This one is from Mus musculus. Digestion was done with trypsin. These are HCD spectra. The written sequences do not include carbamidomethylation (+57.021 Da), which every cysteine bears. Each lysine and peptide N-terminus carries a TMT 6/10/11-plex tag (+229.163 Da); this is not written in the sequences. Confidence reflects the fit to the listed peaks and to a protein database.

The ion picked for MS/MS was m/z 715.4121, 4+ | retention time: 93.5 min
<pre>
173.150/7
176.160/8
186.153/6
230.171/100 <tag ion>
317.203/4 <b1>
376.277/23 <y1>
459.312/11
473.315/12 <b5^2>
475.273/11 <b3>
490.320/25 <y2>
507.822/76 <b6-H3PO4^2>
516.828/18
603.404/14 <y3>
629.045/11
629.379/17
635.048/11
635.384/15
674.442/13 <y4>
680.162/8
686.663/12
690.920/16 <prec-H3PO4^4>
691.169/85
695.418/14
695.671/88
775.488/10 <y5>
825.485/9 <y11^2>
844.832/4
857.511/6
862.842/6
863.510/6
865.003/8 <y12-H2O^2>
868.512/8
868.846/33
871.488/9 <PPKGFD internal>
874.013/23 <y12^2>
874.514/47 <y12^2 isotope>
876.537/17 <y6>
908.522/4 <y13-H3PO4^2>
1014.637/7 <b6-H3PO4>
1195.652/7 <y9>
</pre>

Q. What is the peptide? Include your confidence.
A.
* SGTLKS[Phospho]PPKGFDTTAINK (confidence 99%)

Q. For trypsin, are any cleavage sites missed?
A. missed=2; after K5 and K9.

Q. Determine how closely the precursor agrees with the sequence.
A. The error is +2.3 ppm, given a calculated m/z of 715.4104.

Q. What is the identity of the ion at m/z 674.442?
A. The identity of the m/z 674.442 peak is y4: the last 4 residues (AINK), charge 1+.